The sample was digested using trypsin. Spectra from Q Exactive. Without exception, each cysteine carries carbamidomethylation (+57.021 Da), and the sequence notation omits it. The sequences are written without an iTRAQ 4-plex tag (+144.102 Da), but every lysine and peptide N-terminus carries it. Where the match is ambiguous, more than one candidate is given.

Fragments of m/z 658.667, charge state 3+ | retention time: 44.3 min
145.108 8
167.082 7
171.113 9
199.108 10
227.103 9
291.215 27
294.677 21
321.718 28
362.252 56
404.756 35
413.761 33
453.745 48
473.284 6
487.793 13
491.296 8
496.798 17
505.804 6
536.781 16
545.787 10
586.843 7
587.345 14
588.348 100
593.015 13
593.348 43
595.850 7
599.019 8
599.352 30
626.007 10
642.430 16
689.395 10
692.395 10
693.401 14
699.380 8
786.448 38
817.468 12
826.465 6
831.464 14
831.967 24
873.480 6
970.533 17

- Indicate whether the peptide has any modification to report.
  Yes, this peptide carries phosphorylation on S3 and phosphorylation on S5.

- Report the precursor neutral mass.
  It is 1972.979 Da, since (m/z − 1.00728) × 3 gives that value.

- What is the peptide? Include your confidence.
  KRS(ph)PS(ph)PSPTPEAK (confidence 0.99)

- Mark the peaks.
  cleaved tag = 145.108, internal PT-CO = 171.113, internal PT = 199.108, internal PE = 227.103, y1 = 291.215, y4²⁺ = 294.677, b3-H3PO4²⁺ = 321.718, y2 = 362.252, b5-H3PO4²⁺ = 453.745, y3-H2O = 473.284, y3 = 491.296, b7-H3PO4²⁺ = 545.787, y4 = 588.348, p-H3PO4³⁺ = 626.007, b3-H3PO4 = 642.430, y5 = 689.395, y6 = 786.448, y7 = 873.480, y8 = 970.533

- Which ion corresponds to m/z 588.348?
  Assignment for m/z 588.348: y4, i.e. the last 4 residues (PEAK), charge 1+.

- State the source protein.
  SWI/SNF complex subunit SMARCC2 (Smarcc2, Q6PDG5), residues 300 to 312.